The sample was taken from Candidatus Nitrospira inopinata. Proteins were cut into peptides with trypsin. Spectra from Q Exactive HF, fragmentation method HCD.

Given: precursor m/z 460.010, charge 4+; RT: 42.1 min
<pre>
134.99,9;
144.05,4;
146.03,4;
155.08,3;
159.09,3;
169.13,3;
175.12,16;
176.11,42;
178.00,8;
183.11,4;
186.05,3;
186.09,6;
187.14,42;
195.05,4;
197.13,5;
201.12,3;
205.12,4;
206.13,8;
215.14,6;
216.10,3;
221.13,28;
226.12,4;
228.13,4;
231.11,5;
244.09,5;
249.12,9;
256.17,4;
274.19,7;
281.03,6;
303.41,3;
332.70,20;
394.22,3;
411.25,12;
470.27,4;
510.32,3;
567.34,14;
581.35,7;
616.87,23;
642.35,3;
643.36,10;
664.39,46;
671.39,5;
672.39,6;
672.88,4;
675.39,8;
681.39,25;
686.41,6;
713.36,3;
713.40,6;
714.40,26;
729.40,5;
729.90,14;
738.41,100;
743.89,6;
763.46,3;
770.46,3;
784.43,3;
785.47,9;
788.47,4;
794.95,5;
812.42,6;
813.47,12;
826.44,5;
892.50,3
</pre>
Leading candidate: FTINEALREVPGVHVR
How sure: very high, 99%
Modifications: none
Explained intensity: 66%
Bonds covered: 13 of 15
Protein match: Putative Iron(III) dicitrate transport protein FecA (NITINOP_1884, A0A0S4KUJ1)
Location: 107-122
Species: Candidatus Nitrospira
Precursor neutral mass: 1836.011 Da
Residues the ladder does not order: F1-T2, L7-R8
Assignments:
- 155.08: internal PG
- 169.13: internal VP-CO
- 175.12: y1
- 187.14: internal TI-CO
- 197.13: internal VP
- 206.13: y3^2
- 215.14: internal TI
- 216.10: internal NE-CO
- 221.13: a2
- 228.13: internal IN
- 231.11: b2-H2O
- 244.09: internal NE
- 249.12: b2
- 274.19: y2
- 332.70: y6^2
- 394.22: y3-NH3
- 411.25: y3
- 470.27: internal EALR
- 510.32: y4
- 567.34: y5
- 581.35: y10^2
- 616.87: y11^2
- 664.39: y6
- 672.39: y12-H2O^2
- 672.88: y12-NH3^2
- 681.39: y12^2
- 729.40: y13-H2O^2
- 729.90: y13-NH3^2
- 738.41: y13^2
- 763.46: y7
- 794.95: y14^2
- 892.50: y8